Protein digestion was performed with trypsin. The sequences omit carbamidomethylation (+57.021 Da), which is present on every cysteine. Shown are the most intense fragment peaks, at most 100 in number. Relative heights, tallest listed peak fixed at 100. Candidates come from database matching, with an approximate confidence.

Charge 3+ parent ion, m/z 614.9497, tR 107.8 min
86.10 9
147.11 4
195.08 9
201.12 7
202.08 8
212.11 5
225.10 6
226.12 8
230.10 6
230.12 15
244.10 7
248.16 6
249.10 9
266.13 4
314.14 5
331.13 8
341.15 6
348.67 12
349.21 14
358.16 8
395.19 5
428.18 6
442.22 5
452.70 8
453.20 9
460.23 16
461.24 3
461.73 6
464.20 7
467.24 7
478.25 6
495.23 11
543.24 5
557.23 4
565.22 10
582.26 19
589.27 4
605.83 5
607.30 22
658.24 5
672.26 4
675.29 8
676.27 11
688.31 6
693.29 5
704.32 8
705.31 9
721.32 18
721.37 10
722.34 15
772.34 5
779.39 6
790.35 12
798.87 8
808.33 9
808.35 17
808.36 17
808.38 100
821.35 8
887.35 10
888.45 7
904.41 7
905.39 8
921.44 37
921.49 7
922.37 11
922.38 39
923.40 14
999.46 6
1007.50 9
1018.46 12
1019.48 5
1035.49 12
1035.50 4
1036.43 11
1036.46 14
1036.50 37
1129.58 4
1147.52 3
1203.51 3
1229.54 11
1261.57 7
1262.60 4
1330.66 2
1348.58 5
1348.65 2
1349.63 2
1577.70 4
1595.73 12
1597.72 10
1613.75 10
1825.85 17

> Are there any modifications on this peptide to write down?
Negative.

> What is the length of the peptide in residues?
A total of 16 residues.

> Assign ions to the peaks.
147.11 = y1 +K | 248.16 = y2 +T | 349.21 = y3 +T | 478.25 = y4 +E | 607.30 = y5 +E | 721.32 = y6 +N | 808.36 = y7 +S | 921.44 = y8 +L | 1036.50 = y9 +D | 1261.57 = y11 +PQ | 1613.75 = y14 +QHS | 230.12 = b2 +TQ | 358.16 = b3 +Q | 495.23 = b4 +H | 582.26 = b5 +S | 922.38 = b8 +PQD | 1035.49 = b9 +L | 460.23 = y4-18 | 589.27 = y5-18 | 704.32 = y6-17 | 1147.52 = y10-17 | 1595.73 = y14-18 | 798.87 = y14-17^2+ | 212.11 = b2-18 | 341.15 = b3-17 | 565.22 = b5-17 | 790.35 = b7-17 | 395.19 = b7-18^2+ | 904.41 = b8-18 | 905.39 = b8-17 | 452.70 = b8-18^2+ | 1018.46 = b9-17 | 1348.58 = b12-17 | 1577.70 = b14-18 | 467.24 = a4 | 453.20 = b8-18^2+ M+1

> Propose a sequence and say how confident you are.
TQQHSPQDLSNEETTK
ID confidence: very high
Competing matches: none in contention

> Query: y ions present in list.
y1, y2, y3, y4, y5, y6, y7, y8, y9, y11 and y14.

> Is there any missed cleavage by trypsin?
No missed cleavages.